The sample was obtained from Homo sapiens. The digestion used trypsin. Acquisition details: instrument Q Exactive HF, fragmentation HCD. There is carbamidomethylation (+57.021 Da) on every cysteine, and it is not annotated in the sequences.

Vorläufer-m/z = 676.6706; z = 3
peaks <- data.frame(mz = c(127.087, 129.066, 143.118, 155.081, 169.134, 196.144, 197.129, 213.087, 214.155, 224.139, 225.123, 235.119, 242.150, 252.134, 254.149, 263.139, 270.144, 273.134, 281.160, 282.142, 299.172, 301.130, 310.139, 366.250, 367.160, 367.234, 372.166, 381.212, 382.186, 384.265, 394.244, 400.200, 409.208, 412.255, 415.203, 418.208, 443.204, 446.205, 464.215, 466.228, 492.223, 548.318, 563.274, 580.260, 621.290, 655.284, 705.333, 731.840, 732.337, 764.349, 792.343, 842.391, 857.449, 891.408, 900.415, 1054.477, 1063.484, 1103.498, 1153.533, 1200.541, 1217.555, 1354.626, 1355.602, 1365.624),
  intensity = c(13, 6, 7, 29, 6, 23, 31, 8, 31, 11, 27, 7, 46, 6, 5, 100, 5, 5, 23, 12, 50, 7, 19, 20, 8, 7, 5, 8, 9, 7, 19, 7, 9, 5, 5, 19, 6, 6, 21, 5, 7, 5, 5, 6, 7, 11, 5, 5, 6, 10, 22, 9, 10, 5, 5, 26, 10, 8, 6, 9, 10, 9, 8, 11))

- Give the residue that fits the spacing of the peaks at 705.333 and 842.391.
  Subtraction gives 137.058, which matches the residue mass of histidine (H) (137.059).

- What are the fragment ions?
  263.139 = y2 +PF | 400.200 = y3 +H | 705.333 = y6 +AAY | 842.391 = y7 +H | 1054.477 = y9 +PD | 1153.533 = y10 +V | 1365.624 = y12 +PD | 731.840 = y13++ +P | 242.150 = b2 +QL | 299.172 = b3 +G | 412.255 = b4 +L | 382.186 = y3-H2O | 224.139 = b2-H2O | 225.123 = b2-NH3 | 281.160 = b3-H2O | 282.142 = b3-NH3 | 394.244 = b4-H2O | 548.318 = b6-H2O | 857.449 = b9-H2O | 214.155 = a2 | 127.087 = internal-PG-CO | 155.081 = internal-PG | 169.134 = internal-VP-CO | 197.129 = internal-VP | 213.087 = internal-PD | 235.119 = internal-HP | 252.134 = internal-PGP | 273.134 = internal-YH-CO | 301.130 = internal-YH | 310.139 = internal-PPD | 367.160 = internal-GPPD | 372.166 = internal-AYH | 409.208 = internal-PPDV | 443.204 = internal-HAAY | 464.215 = internal-PGPPD | 492.223 = internal-PDHAA | 621.290 = internal-PPDVPD | 655.284 = internal-PDHAAY | 732.337 = y13++ iso1

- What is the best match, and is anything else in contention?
    QLGLPGPPDVPDHAAYHPF [99%]

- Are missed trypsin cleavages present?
  No site was missed.

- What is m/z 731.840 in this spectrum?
  The ion at m/z 731.840 is y13++, corresponding to the last 13 residues (PPDVPDHAAYHPF), charge 2+.